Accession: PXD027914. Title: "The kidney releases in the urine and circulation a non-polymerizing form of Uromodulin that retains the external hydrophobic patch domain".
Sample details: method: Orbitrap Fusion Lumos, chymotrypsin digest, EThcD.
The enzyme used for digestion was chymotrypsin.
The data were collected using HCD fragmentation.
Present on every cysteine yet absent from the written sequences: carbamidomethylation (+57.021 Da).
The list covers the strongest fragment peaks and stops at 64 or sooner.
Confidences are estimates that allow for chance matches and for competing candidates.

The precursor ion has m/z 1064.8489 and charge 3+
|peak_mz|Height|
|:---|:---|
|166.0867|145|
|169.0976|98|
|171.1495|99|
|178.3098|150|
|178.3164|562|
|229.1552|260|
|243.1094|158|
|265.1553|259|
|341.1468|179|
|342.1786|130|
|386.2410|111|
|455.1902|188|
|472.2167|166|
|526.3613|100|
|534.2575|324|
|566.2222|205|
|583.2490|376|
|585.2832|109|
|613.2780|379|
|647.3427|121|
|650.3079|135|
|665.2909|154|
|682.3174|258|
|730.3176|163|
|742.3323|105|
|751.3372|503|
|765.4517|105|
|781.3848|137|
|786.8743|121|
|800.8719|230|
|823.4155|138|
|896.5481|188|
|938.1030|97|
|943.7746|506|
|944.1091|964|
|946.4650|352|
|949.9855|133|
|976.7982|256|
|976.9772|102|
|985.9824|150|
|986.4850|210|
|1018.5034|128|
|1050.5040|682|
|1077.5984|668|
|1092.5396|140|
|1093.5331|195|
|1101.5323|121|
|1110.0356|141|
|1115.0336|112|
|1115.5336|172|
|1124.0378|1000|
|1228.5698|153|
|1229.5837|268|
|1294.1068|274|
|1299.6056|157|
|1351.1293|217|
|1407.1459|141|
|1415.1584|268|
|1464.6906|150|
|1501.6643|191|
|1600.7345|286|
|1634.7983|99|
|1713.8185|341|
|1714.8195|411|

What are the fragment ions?
166.0867: y1
243.1094: internal-NQ
265.1553: y2
341.1468: internal-PNE
342.1786: internal-NQV
455.1902: internal-PNEN
534.2575: internal-KEEF
583.2490: internal-PNENQ
585.2832: a5
613.2780: b5
650.3079: b11^2+
682.3174: internal-PNENQV
742.3323: b13-H2O^2+
751.3372: b13^2+
800.8719: b14^2+
823.4155: b7
946.4650: y8
976.9772: b17-H2O^2+
985.9824: b17^2+
986.4850: b17^2+ M+1
1050.5040: b18^2+
1093.5331: y9
1115.0336: b19-H2O^2+
1115.5336: b19-NH3^2+
1124.0378: b19^2+
1228.5698: b10
1229.5837: b21^2+
1294.1068: b22^2+
1299.6056: b11
1351.1293: b23^2+
1415.1584: b24^2+
1464.6906: b25^2+
1501.6643: b13
1600.7345: b14
1713.8185: b15
1714.8195: b15 M+1

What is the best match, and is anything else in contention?
SQM(ox)LHPIFEEASDVIKEEFPNENQVVF
How sure: confident, 99%

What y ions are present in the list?
y1, y2, y8 and y9.

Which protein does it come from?
Endoplasmic reticulum resident protein 44 (ERP44, Q9BS26), residues 61 to 87.